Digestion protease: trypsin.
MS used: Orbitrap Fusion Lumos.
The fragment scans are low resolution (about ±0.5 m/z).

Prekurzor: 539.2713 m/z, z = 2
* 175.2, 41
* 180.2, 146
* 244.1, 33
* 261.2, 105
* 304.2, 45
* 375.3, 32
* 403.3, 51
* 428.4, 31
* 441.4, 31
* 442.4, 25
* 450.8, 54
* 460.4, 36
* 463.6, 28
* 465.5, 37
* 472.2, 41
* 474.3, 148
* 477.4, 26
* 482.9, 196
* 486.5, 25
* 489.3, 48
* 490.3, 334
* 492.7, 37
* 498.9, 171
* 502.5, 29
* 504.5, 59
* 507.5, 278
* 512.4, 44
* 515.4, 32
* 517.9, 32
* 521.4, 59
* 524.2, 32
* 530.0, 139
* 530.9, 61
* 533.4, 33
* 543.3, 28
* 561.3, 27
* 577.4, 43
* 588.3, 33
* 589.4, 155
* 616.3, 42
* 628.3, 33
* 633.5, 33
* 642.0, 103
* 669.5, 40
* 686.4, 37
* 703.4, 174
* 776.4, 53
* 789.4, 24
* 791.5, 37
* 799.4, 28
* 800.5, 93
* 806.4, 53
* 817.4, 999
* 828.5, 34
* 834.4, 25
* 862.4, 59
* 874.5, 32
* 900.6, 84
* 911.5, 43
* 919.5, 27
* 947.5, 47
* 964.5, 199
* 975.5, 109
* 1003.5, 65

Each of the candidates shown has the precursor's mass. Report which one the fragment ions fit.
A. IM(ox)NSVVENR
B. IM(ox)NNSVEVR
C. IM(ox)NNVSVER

Best fit: C
A count of matched b and y ions gives 10 for A, 11 for B and 13 for C.

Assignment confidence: 0.99
Fragment matches:
y1 175.2
b2 261.2
y2 304.2
b3 375.3
y3 403.3
y8++ 482.9
b4 489.3
y4 490.3
b5 588.3
y5 589.4
y6-NH3 686.4
y6 703.4
y7-H2O 799.4
y7-NH3 800.5
y7 817.4
y8-NH3 947.5
y8 964.5